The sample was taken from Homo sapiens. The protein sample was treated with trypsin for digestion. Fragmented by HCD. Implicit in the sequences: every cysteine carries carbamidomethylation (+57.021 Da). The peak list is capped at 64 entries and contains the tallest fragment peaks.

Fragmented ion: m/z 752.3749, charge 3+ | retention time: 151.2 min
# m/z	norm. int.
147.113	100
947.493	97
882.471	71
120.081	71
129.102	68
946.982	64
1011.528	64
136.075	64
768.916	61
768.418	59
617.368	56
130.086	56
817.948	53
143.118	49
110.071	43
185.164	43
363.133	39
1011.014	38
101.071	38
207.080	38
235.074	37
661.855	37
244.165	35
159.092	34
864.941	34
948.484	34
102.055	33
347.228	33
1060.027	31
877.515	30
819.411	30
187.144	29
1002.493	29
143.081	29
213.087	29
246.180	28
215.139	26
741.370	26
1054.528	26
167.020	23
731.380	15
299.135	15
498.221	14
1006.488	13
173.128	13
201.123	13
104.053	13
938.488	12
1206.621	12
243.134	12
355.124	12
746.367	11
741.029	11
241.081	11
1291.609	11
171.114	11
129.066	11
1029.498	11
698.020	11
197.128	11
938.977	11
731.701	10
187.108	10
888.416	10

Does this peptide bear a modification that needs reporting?
Yes, as follows: oxidation on M1.

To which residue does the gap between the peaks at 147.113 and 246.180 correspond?
The distance between the peaks is 99.067, which fits the residue mass of valine (V), 99.068.

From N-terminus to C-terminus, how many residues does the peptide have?
19 residues.

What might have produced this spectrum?
M[+15.9949]SQEEVNVFRLEMEGITVK
Conf.: very high

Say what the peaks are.
101.071	imm Q
102.055	imm E
104.053	imm M
120.081	imm F
129.102	y1-H2O+
130.086	y1-NH3+
147.113	y1+
207.080	a2+
235.074	b2+
246.180	y2+
299.135	b3-CH4SO+
347.228	y3+
363.133	b3+
661.855	y11++
746.367	p-H2O+++
768.418	y13++
768.916	y13++ isotope
817.948	y14++
882.471	y15++
938.488	y16-NH3++
946.982	y16++
1002.493	y17-NH3++
1011.014	y17++
1054.528	y18++

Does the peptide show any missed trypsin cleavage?
After R10; 1 in total.

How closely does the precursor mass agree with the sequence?
Error +2.4 ppm vs. calculated m/z 752.3731.

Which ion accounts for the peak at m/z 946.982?
The signal at m/z 946.982 is annotated y16++: the last 16 residues (EEVNVFRLEMEGITVK), charge 2+.